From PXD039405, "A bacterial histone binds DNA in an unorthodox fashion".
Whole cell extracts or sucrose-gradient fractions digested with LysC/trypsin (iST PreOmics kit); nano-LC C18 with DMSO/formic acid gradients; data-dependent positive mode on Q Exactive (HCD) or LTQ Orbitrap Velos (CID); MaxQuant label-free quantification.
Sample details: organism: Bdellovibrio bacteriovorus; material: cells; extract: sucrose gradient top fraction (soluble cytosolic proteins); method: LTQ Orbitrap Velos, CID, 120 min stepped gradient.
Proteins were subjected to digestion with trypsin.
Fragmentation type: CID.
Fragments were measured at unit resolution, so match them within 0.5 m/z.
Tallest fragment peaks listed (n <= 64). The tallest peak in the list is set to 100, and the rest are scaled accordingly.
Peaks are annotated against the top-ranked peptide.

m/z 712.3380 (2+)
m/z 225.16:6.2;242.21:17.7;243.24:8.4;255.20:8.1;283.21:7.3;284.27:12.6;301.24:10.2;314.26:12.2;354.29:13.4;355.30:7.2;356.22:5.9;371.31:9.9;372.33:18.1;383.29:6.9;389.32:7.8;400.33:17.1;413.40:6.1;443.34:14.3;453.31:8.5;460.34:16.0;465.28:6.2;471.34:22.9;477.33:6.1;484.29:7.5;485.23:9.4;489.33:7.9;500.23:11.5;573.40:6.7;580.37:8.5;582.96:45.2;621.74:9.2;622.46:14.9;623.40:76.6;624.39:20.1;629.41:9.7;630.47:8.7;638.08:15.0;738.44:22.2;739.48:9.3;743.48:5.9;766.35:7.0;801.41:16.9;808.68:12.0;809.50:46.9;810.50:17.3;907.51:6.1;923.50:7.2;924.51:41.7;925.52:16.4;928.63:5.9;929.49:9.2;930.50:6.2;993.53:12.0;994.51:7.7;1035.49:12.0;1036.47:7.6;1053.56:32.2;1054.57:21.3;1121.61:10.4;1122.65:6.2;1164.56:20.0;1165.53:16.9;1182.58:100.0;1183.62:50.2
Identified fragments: y3 +NKK = 389.32; y4 +A = 460.34; y5 +Y = 623.40; y6 +D = 738.44; y7 +A = 809.50; y8 +D = 924.51; y9 +E = 1053.56; y10 +E = 1182.58; b2 +IQ = 242.21; b4 +EE = 500.23; b7 +DAD = 801.41; b9 +YA = 1035.49; y3-NH3 = 372.33; y4-NH3 = 443.34; y8-NH3 = 907.51; y10-H2O = 1164.56; y10-H2O^2+ = 582.96; b2-NH3 = 225.16; b3-NH3 = 354.29; b3 or y3-H2O = 371.31; y5 isotope = 624.39; y6 isotope = 739.48; y7 isotope = 810.50; y8 isotope = 925.52; y9 isotope = 1054.57; y10 isotope = 1183.62
Suggested sequence: IQEEDADYANKK, 99%
Elemental formula: C60H94N16O24 | Error: -0.9 ppm | Bond coverage: 8 of 11 | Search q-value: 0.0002 | Protein: Predicted exonuclease of the beta-lactamase family (Bd2036, Q6MLH4) | Position in protein: 102-113 | Protein's organism: Bdellovibrio bacteriovorus | Observed mass: 1422.661 Da | Order not fixed by the main ion series: I1-Q2, N10-K12